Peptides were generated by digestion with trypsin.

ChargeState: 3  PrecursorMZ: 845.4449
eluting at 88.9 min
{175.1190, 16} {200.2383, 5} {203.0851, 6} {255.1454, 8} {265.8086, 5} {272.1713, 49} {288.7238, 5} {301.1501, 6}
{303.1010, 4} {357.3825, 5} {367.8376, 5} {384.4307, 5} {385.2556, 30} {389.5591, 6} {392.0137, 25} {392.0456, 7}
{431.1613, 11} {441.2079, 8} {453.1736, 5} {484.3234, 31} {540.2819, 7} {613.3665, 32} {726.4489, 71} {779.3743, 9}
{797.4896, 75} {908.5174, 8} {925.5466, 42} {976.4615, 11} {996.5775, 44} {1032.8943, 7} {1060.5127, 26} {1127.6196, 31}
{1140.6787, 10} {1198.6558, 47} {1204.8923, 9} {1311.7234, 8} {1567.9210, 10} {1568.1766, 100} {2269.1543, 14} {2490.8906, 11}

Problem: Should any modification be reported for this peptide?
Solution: Yes, the peptide is modified: oxidation on M9.

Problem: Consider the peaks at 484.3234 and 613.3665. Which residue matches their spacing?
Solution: Here the gap is 129.0431, a match for glutamate (E) with its residue mass of 129.0426.

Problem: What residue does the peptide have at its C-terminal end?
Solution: The residue is arginine (R).

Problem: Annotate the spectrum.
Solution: y1 at 175.1190 | y2 at 272.1713 | y3 at 385.2556 | y4 at 484.3234 | y5 at 613.3665 | y6 at 726.4489 | y7 at 797.4896 | y8 at 925.5466 | y9 at 996.5775 | y10 at 1127.6196 | y11 at 1198.6558 | b3 at 301.1501 | b10 at 1060.5127 | y2-NH3 at 255.1454 | y8-NH3 at 908.5174 | b5-H2O at 441.2079 | b6-H2O at 540.2819 | internal AM at 203.0851

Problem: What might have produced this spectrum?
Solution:
#1 SVNSAVQQM[Oxidation]VYLAMAQALEVIPR (prob. 0.99)